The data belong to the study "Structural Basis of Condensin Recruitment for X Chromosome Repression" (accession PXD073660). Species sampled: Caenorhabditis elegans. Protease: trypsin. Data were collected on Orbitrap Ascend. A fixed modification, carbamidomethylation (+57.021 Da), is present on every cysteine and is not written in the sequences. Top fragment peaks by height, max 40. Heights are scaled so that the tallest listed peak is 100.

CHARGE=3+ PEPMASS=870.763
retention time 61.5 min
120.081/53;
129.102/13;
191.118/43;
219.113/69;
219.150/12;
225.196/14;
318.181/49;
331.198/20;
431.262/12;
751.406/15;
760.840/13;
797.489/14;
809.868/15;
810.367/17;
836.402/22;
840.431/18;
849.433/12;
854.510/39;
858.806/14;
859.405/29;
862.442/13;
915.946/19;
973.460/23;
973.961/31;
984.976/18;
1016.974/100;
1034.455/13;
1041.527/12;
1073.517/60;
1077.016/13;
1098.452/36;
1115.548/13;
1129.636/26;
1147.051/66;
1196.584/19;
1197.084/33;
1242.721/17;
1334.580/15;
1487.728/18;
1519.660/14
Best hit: FAVFLSDIVVNAHVSGECETM[Oxidation]LR
Confidence: 0.99
Other candidates: none in contention
Mods: oxidation on M21
Molecular formula: C114H180N30O36S2
Explained intensity: 66%
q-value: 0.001
Neutral mass: 2609.267 Da
Peak identities: 1098.452 is y9 | 1334.580 is y11 | 1519.660 is y13 | 809.868 is y14 2+ | 859.405 is y15 2+ | 915.946 is y16 2+ | 1016.974 is y18 2+ | 1073.517 is y19 2+ | 1147.051 is y20 2+ | 1196.584 is y21 2+ | 219.113 is b2 | 318.181 is b3 | 1034.455 is y9-CH4SO | 984.976 is y18-CH4SO 2+ | 191.118 is a2 | 849.433 is precursor-CH4SO 3+ | 431.262 is int. AVFL | 120.081 is Imm-F | 810.367 is y14 2+ M+1 | 1197.084 is y21 2+ M+1